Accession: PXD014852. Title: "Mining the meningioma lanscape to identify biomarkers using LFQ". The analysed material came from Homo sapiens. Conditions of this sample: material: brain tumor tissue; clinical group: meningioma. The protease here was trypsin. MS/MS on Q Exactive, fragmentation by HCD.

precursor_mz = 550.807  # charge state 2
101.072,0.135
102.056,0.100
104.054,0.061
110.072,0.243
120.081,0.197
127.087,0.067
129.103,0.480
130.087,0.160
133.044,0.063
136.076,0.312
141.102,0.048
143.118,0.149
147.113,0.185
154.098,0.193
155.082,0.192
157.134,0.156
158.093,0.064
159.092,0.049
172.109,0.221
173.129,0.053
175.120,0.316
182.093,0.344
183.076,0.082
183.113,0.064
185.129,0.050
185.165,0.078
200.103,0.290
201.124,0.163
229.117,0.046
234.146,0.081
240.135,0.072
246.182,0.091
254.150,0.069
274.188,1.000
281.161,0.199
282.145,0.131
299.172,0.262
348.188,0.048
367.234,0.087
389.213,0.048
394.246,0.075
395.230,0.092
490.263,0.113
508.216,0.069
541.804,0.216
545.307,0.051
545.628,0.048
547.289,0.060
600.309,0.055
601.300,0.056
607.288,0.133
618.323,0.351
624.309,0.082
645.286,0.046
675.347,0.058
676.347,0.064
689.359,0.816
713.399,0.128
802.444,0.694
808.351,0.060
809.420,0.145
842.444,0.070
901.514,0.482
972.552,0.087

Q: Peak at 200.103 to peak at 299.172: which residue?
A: The distance between the peaks is 99.069, which fits the residue mass of valine (V), 99.068.

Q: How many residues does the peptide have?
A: It contains 10 residues.

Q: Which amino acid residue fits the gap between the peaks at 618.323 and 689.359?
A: Here the gap is 71.036, a match for alanine (A) with its residue mass of 71.037.

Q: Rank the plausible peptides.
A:
1. QAVLAQTDVR - 0.99

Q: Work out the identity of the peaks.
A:
175.120	y1 +R
274.188	y2 +V
389.213	y3 +D
490.263	y4 +T
618.323	y5 +Q
689.359	y6 +A
802.444	y7 +L
901.514	y8 +V
972.552	y9 +A
200.103	b2 +QA
299.172	b3 +V
158.093	y1-17
600.309	y5-18
601.300	y5-17
182.093	b2-18
183.076	b2-17
281.161	b3-18
282.145	b3-17
394.246	b4-18
395.230	b4-17
809.420	b8-18
101.072	a1
172.109	a2
541.804	p-18^2+
157.134	int. LA-28
185.129	int. LA